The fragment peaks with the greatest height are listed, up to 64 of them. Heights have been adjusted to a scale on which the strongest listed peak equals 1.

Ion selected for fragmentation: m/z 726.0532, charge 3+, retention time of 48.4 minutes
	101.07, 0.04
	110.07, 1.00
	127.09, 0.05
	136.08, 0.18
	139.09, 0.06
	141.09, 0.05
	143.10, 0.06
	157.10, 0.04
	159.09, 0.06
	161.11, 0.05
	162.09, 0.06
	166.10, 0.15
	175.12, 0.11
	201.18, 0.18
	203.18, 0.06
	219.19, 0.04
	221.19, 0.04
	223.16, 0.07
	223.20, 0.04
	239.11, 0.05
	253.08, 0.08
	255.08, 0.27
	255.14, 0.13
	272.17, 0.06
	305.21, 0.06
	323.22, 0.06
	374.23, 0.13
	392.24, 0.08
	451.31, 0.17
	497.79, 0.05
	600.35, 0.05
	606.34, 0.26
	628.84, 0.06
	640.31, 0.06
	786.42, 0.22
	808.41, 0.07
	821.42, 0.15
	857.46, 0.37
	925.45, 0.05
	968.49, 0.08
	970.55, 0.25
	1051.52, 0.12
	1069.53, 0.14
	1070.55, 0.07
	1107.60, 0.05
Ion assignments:
  110.07 immonium H
  857.46 y7
  606.34 b3
  970.55 y8
  786.42 y6
  821.42 b5
  1069.53 b7
  255.14 y2-NH3
  1051.52 b7-H2O
  175.12 y1
  392.24 b1
  968.49 b6
  159.09 immonium W
  272.17 y2
  1107.60 y9
  600.35 y5
  239.11 internal-TH
  101.07 immonium Q
Assignment: (itraq8)-SVDSQFTHLAWINTPR
Certainty: 99%
Modified residues: an iTRAQ 8-plex tag on the N-terminus; Precursor mass error: -0.1 ppm; Matched intensity: 59%; Bond coverage: 11 of 15; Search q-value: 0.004; Protein match: thioredoxin-dependent peroxiredoxin (Prx4, A0A8F9R3V3)

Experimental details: Organism: Ctenopharyngodon idella. The peptides result from digestion with trypsin. Instrument: Q Exactive.